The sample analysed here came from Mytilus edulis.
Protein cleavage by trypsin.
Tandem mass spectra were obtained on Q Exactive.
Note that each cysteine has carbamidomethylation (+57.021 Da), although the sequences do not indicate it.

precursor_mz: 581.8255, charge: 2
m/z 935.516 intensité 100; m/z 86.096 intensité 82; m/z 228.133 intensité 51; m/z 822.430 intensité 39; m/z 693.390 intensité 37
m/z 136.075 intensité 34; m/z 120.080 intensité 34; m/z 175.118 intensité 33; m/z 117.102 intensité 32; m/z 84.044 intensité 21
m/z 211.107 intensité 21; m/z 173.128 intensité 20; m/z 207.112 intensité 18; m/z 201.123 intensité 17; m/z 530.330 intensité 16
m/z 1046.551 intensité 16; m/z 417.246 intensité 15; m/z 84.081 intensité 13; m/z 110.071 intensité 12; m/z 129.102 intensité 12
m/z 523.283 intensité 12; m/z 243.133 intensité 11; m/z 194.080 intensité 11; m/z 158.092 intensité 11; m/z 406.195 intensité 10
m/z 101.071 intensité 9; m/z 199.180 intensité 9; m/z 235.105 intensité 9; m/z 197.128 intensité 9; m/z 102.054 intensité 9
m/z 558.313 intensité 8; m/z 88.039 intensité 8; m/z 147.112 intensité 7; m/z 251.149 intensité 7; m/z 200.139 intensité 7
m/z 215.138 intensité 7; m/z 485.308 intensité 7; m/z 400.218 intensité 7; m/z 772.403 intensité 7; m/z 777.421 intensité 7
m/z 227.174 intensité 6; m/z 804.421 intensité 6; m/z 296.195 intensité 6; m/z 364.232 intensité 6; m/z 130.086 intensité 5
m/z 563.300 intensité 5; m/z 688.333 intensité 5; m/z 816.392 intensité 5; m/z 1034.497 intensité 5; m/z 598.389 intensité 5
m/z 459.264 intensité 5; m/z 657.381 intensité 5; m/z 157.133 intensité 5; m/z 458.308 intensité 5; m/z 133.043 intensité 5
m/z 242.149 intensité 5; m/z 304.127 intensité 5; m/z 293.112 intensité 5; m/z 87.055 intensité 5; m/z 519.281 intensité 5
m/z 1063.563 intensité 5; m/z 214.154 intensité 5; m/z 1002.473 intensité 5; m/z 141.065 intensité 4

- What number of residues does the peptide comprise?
  Length: 9 residues.

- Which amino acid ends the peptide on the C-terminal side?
  R (arginine).

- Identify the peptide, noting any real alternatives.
  #1 VQLEYILER | 99%

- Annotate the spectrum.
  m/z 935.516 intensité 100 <y_7>; m/z 86.096 intensité 82 <imm L/I>; m/z 228.133 intensité 51 <b_2>; m/z 822.430 intensité 39 <y_6>; m/z 693.390 intensité 37 <y_5>
m/z 136.075 intensité 34 <imm Y>; m/z 120.080 intensité 34 <?>; m/z 175.118 intensité 33 <y_1>; m/z 117.102 intensité 32 <?>; m/z 84.044 intensité 21 <imm E-H2O>
m/z 211.107 intensité 21 <b_2-NH3>; m/z 173.128 intensité 20 <?>; m/z 207.112 intensité 18 <?>; m/z 201.123 intensité 17 <?>; m/z 530.330 intensité 16 <y_4>
m/z 1046.551 intensité 16 <y_8-NH3>; m/z 417.246 intensité 15 <y_3>; m/z 84.081 intensité 13 <?>; m/z 110.071 intensité 12 <?>; m/z 129.102 intensité 12 <?>
m/z 523.283 intensité 12 <y_8-H2O²⁺>; m/z 243.133 intensité 11 <int(LE)>; m/z 194.080 intensité 11 <?>; m/z 158.092 intensité 11 <y_1-NH3>; m/z 406.195 intensité 10 <int(LEY)>
m/z 101.071 intensité 9 <imm Q>; m/z 199.180 intensité 9 <int(IL-CO)>; m/z 235.105 intensité 9 <?>; m/z 197.128 intensité 9 <?>; m/z 102.054 intensité 9 <imm E>
m/z 558.313 intensité 8 <?>; m/z 88.039 intensité 8 <?>; m/z 147.112 intensité 7 <?>; m/z 251.149 intensité 7 <?>; m/z 200.139 intensité 7 <a_2>
m/z 215.138 intensité 7 <int(LE-CO)>; m/z 485.308 intensité 7 <?>; m/z 400.218 intensité 7 <y_3-NH3>; m/z 772.403 intensité 7 <?>; m/z 777.421 intensité 7 <?>
m/z 227.174 intensité 6 <int(IL)>; m/z 804.421 intensité 6 <y_6-H2O>; m/z 296.195 intensité 6 <?>; m/z 364.232 intensité 6 <?>; m/z 130.086 intensité 5 <?>
m/z 563.300 intensité 5 <?>; m/z 688.333 intensité 5 <?>; m/z 816.392 intensité 5 <?>; m/z 1034.497 intensité 5 <?>; m/z 598.389 intensité 5 <?>
m/z 459.264 intensité 5 <?>; m/z 657.381 intensité 5 <?>; m/z 157.133 intensité 5 <?>; m/z 458.308 intensité 5 <?>; m/z 133.043 intensité 5 <?>
m/z 242.149 intensité 5 <int(QL)>; m/z 304.127 intensité 5 <?>; m/z 293.112 intensité 5 <int(EY)>; m/z 87.055 intensité 5 <?>; m/z 519.281 intensité 5 <int(LEYI)>
m/z 1063.563 intensité 5 <y_8>; m/z 214.154 intensité 5 <int(QL-CO)>; m/z 1002.473 intensité 5 <?>; m/z 141.065 intensité 4 <?>

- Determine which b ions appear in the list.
  b2.

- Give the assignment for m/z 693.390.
  For m/z 693.390, the assignment is y_5: the last 5 residues (YILER), charge 1+.

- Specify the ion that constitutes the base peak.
  It is y_7 at m/z 935.516: the last 7 residues (LEYILER), charge 1+.